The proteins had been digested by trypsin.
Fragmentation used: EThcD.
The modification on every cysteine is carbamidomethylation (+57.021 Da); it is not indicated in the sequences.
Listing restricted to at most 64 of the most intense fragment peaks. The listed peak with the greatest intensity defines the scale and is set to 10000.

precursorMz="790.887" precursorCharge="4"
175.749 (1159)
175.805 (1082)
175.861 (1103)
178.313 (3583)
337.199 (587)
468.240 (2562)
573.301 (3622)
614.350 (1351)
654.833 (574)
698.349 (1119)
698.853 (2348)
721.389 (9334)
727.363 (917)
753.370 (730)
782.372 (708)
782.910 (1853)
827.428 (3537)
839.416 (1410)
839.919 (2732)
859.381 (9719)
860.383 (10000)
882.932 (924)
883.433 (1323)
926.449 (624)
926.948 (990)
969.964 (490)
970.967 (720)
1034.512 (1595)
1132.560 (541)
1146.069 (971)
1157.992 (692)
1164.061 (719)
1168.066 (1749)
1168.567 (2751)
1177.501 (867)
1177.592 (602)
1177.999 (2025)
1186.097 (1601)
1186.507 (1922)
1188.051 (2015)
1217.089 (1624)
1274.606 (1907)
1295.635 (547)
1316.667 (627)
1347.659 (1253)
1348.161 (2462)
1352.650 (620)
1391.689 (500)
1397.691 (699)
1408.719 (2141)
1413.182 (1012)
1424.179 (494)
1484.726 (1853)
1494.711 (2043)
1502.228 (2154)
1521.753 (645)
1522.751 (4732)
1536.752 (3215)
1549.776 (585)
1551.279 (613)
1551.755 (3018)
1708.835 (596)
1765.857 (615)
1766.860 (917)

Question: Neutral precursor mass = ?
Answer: 3159.519 Da, which is the difference m/z − 1.00728 multiplied by 4.

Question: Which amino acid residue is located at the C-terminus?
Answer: That is arginine (R).

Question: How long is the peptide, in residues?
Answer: Number of residues: 28.

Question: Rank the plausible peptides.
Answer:
  RYMM(ox)IVDPAISSSGPAGSYRPYDEGLRR [very likely, 95%]

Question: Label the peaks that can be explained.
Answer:
1034.51 → y19++
614.35 → z5
573.30 → z9++
654.83 → z10++
698.35 → z11++
839.42 → z15++
882.93 → z16++
926.45 → z17++
969.96 → z18++
1168.07 → z22++
1347.66 → z25++
1413.18 → z26++
1494.71 → z27++
337.20 → c2
468.24 → c3
827.43 → c6
1397.69 → c12
1484.73 → c13
1766.86 → c17
1217.09 → c22++
1274.61 → c23++
1424.18 → c26++
1502.23 → c27++
1521.75 → y13-H2O
1522.75 → y13-NH3
1765.86 → z16+H
1316.67 → b12-CH4SO
1708.84 → c16-H
839.92 → z15++ iso1
883.43 → z16++ iso1
926.95 → z17++ iso1
1168.57 → z22++ iso1
1348.16 → z25++ iso1

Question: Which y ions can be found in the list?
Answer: y19.

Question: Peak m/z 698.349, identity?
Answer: The signal at m/z 698.349 is annotated z11++: the last 11 residues (SYRPYDEGLRR), charge 2+.